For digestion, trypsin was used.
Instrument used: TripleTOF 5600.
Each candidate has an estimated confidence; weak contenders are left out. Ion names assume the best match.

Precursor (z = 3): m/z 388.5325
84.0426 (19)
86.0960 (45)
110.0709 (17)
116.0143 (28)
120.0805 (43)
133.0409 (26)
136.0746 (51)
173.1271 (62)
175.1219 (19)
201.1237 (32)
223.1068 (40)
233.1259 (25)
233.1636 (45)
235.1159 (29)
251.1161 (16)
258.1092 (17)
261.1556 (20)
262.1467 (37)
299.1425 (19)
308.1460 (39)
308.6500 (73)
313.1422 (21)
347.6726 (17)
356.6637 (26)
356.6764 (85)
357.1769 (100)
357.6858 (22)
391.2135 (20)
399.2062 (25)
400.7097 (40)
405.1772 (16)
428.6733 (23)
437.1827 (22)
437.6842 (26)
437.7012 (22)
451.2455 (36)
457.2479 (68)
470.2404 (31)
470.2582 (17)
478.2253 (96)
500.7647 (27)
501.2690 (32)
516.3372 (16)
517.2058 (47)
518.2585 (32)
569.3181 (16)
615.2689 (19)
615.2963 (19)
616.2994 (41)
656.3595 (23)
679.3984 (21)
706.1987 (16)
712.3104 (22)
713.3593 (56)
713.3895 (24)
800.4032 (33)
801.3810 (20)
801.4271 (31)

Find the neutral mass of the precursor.
Using (m/z − 1.00728) × 3, the mass is 1162.576 Da.

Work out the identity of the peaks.
175.12 y1+ | 262.15 y2+ | 399.21 y3+ | 470.24 y4+ | 569.32 y5+ | 656.36 y6+ | 713.36 y7+ | 800.40 y8+ | 400.71 y8++ | 457.25 y9++ | 500.76 y10++ | 223.11 a2+ | 86.10 imm. L/I | 110.07 imm. H | 136.07 imm. Y | 501.27 y10++ isotope

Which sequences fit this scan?
YSLSGSVAHSR
Confidence: confident

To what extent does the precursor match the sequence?
+2.2 ppm, based on a calculated m/z of 388.5316.

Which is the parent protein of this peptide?
SURP and G-patch domain-containing protein 2 (SUGP2, Q8IX01), residues 63 to 73.